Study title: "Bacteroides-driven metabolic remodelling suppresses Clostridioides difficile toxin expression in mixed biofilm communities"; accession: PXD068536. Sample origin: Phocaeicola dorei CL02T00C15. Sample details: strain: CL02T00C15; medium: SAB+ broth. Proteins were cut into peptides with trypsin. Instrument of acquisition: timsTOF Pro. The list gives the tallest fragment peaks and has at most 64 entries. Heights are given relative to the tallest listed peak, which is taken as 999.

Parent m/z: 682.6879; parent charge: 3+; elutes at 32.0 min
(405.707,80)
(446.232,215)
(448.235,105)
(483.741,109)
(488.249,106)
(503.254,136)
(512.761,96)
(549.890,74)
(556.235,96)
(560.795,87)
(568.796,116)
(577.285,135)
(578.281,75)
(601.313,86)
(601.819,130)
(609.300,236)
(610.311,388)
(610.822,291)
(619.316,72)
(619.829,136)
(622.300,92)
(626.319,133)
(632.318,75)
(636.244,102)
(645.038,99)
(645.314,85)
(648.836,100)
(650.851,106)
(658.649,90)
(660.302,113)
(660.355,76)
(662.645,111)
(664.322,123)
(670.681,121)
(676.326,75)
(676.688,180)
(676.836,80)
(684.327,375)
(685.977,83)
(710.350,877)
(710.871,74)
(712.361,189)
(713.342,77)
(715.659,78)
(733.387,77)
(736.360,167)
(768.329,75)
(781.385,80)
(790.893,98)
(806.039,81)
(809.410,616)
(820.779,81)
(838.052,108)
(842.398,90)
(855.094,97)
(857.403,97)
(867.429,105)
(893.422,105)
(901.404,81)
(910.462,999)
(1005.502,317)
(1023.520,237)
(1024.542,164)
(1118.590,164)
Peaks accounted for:
- y5, 446.232
- b9^2, 448.235
- b10-H2O^2, 503.254
- int PGESGQ, 556.235
- b11^2, 568.796
- y6, 609.300
- b12-H2O^2, 610.311
- b12-NH3^2, 610.822
- b12^2, 619.316
- b13-NH3^2, 660.355
- precursor-H2O^3, 676.688
- y7, 710.350
- b14-NH3^2, 710.871
- b7-H2O, 733.387
- y16-NH3^2, 781.385
- y8, 809.410
- y9-NH3, 893.422
- y9, 910.462
- b10-H2O, 1005.502
- b10, 1023.520
- b11-H2O, 1118.590
First choice: EPIKPGESGQITVTYNGAGK
Estimated probability: 90%
Lower-ranked matches: none close
Modifications: none
Elemental formula: C89H144N24O31
Calculated mass: 2045.0429 Da
Precursor mass error: -0.5 ppm
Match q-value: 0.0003